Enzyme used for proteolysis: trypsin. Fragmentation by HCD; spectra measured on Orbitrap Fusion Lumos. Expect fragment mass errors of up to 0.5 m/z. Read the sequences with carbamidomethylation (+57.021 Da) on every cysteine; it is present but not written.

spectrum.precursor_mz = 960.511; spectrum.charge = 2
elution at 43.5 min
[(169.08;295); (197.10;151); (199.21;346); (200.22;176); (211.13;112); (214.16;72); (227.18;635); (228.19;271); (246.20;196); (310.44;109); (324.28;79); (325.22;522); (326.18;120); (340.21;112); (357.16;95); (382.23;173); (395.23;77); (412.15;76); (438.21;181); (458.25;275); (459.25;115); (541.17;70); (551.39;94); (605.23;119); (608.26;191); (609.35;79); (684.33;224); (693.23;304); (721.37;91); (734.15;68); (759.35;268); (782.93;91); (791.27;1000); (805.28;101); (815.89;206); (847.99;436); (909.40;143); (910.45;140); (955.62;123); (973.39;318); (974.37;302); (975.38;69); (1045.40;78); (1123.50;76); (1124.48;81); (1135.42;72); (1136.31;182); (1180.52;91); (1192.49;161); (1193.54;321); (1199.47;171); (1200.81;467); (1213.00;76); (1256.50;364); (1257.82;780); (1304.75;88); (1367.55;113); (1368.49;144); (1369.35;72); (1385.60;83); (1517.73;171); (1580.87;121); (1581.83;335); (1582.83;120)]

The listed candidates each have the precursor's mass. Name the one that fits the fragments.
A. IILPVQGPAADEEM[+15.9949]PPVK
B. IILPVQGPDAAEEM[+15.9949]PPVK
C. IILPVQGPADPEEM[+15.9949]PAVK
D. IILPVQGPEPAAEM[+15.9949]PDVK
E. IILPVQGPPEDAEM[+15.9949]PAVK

The answer is D, IILPVQGPEPAAEM[+15.9949]PDVK.

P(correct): 0.99
Peak annotations: y2 = 246.20; y4 = 458.25; y5 = 605.23; y7 = 805.28; y9 = 973.39; y11 = 1199.47; y12 = 1256.50; y13 2+ = 693.23; y15 = 1580.87; y15 2+ = 791.27; b2 = 227.18; b3 = 340.21; b7 = 721.37; y13-NH3 = 1367.55; a2 = 199.21; y4 isotope = 459.25